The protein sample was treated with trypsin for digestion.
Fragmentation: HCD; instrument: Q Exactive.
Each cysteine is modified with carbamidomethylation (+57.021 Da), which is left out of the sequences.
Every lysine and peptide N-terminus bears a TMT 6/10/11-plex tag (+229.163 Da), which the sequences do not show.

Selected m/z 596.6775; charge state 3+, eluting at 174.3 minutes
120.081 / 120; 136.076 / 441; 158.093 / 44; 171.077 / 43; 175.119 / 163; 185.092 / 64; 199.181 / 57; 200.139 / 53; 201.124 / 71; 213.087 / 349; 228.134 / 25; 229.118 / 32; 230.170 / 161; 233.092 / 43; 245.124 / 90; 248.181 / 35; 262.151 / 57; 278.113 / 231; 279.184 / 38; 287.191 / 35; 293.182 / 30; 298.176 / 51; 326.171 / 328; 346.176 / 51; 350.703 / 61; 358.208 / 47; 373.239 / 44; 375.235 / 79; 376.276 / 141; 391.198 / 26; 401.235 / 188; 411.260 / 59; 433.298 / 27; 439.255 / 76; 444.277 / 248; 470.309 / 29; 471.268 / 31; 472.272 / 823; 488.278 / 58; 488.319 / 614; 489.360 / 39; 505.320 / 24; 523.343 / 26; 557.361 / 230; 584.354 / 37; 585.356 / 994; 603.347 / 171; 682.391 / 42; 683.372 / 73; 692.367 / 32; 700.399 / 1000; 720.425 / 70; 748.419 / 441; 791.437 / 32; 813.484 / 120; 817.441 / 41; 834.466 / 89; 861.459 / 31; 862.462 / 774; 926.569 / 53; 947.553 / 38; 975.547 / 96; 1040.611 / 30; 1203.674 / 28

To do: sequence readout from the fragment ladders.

The precursor ion at m/z 596.6775 carries charge 3+, so its neutral mass is 1787.011 Da.

y series read C-terminus first; origin at water plus a proton (19.018):
y1 175.119: +156.101 = R
y2 262.151: +87.032 = S
y3 375.235: +113.084 = L/I
y4 488.319: +113.084 = L/I
y5 603.347: +115.028 = D
y6 700.399: +97.052 = P
y7 813.484: +113.085 = L/I
y8 926.569: +113.085 = L/I
y9 1040.611: +114.042 = N
y10 1203.674: +163.063 = Y
Mass difference, last y ion to MH+: 584.34 = a stretch that the mass alone does not identify

From a start of one proton (1.007), the b ions read from the N-terminal end:
b1 287.191: +286.184 = G with the terminal +229.16
b2 401.235: +114.044 = N
b3 472.272: +71.037 = A
b4 585.356: +113.084 = L/I
b5 748.419: +163.063 = Y
b6 862.462: +114.043 = N
b7 975.547: +113.085 = L/I

Assigned peptide GNAIYNLLPDIISR, theoretical mass 1787.014 Da. The ladders do not distinguish L from I.

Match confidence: 0.99
Fragment assignments: 136.076 (Imm-Y), 158.093 (y1-17), 175.119 (y1), 185.092 (internal PD-28), 200.139 (internal NL-28), 201.124 (internal IS), 213.087 (internal PD), 228.134 (internal NL), 229.118 (internal DI), 230.170 (whole tag), 245.124 (y2-17), 262.151 (y2), 278.113 (internal YN), 287.191 (b1), 326.171 (internal LPD), 350.703 (y6(2+)), 358.208 (y3-17), 373.239 (a2), 375.235 (y3), 391.198 (internal IYN), 401.235 (b2), 439.255 (internal LLPD), 444.277 (a3), 470.309 (y4-18), 472.272 (b3), 488.319 (y4), 557.361 (a4), 585.356 (b4), 603.347 (y5), 682.391 (y6-18), 683.372 (y6-17), 700.399 (y6), 720.425 (a5), 748.419 (b5), 813.484 (y7), 834.466 (a6), 862.462 (b6), 926.569 (y8), 947.553 (a7), 975.547 (b7), 1040.611 (y9), 1203.674 (y10)